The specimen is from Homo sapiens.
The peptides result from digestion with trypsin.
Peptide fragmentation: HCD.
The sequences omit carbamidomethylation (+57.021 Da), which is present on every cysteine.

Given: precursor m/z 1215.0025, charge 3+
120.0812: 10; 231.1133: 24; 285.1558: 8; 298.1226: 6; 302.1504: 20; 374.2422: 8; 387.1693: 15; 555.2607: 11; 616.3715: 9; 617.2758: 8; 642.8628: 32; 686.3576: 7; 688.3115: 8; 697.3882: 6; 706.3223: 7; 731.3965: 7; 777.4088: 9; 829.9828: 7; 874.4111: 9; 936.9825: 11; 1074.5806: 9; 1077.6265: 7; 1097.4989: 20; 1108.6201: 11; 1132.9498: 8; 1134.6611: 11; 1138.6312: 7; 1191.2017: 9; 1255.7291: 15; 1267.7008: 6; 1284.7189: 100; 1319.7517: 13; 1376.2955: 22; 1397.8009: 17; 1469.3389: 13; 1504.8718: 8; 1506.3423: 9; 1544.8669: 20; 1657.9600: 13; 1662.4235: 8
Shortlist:
- FTAPSMASVLEQLNVINGILFIPLSQKDLENLK	high
Formula: C166H272N40O49S | Error: +3.1 ppm | Matched intensity: 79% | Source protein: Clustered mitochondria protein homolog (CLUH, O75153) | Position in protein: 1225-1257 | Organism: Homo sapiens | Measured neutral mass: 3641.986 Da | Order taken from the database: F1-A3, P4-M6, S8-V9, E11-Q12, V15-I19, P23-L24, S25-K27, L29-E30, N31-K33
Identified fragments: 120.08 is imm F | 231.11 is b2-H2O | 285.16 is internal ING | 302.15 is b3-H2O | 374.24 is y3 | 387.17 is internal APSM | 616.37 is y5 | 617.28 is b6-H2O | 642.86 is y11^2 | 688.31 is b7-H2O | 706.32 is b7 | 731.40 is y6 | 874.41 is b9-H2O | 1074.58 is y9 | 1077.63 is y19^2 | 1108.62 is y30^3 | 1134.66 is y20^2 | 1191.20 is y21^2 | 1267.70 is y11-NH3 | 1284.72 is y11 | 1319.75 is y23^2 | 1376.30 is y24^2 | 1397.80 is y12 | 1469.34 is y26^2 | 1504.87 is y27^2 | 1544.87 is y13 | 1657.96 is y14 | 1662.42 is y30^2